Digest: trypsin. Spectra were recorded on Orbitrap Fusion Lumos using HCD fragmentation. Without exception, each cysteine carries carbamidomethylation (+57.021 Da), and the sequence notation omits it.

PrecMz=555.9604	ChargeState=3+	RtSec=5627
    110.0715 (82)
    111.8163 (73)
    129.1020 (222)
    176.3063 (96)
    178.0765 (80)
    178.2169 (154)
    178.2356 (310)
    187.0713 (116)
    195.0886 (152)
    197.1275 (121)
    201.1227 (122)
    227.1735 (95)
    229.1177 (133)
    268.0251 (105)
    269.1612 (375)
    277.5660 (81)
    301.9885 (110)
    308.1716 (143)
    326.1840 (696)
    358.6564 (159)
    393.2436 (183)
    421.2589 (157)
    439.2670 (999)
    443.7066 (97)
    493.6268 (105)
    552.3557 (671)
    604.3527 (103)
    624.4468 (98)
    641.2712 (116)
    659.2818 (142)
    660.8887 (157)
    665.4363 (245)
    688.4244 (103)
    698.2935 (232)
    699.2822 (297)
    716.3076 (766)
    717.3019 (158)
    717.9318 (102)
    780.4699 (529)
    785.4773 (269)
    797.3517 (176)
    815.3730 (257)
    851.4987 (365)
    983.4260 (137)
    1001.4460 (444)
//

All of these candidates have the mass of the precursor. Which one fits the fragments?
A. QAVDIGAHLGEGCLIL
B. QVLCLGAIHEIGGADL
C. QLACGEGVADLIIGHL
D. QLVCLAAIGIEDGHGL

QLACGEGVADLIIGHL, labeled C.

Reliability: confident, 99%
What each peak is: {"H immonium": 110.0715, "int(GE)": 187.0713, "int(GH)": 195.0886, "int(DL-28)": 201.1227, "int(DL)": 229.1177, "y(2)": 269.1612, "y(3)-18": 308.1716, "y(3)": 326.1840, "y(4)-18": 421.2589, "y(4)": 439.2670, "y(5)": 552.3557, "b(6)-18": 641.2712, "b(6)": 659.2818, "y(6)": 665.4363, "b(7)-18": 698.2935, "b(7)-17": 699.2822, "b(7)": 716.3076, "y(7)": 780.4699, "b(8)-18": 797.3517, "b(8)": 815.3730, "y(8)": 851.4987, "b(10)-18": 983.4260, "b(10)": 1001.4460}